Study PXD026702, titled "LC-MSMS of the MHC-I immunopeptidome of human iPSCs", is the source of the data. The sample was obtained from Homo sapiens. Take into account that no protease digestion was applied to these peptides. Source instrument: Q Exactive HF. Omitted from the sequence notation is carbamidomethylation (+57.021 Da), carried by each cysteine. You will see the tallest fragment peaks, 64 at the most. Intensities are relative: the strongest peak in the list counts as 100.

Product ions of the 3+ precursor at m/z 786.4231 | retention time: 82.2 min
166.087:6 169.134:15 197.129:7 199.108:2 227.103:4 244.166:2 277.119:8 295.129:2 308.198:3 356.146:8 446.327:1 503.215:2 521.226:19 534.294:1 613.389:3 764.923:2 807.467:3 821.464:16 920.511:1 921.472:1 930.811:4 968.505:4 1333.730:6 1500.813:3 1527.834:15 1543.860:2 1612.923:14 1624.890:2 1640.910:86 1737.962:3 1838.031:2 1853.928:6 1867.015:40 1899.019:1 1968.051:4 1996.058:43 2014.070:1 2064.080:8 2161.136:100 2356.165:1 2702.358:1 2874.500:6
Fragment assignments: {"y(1)": 166.087, "y(2)": 295.129, "y(4)": 521.226, "y(18)": 2064.080, "y(19)": 2161.136, "b(2)": 197.129, "y(2)-18": 277.119, "y(4)-18": 503.215, "a(2)": 169.134, "internal PPL": 308.198, "internal PEE": 356.146, "internal PPLPE": 534.294}
ID: PVPPLPEYGGKVRYGLIPEEF (strong, 90%)
Mods: none
Chemical formula: C113H169N25O30
Mass error: +0.3 ppm
Cleavages seen: 5 of 20
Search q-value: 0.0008
Source protein: ATP synthase peripheral stalk subunit b, mitochondrial (ATP5PB, P24539)
Protein positions: 43-63
Protein's organism: Homo sapiens
Order taken from the database: P1-V2, P4-I17, P18-E19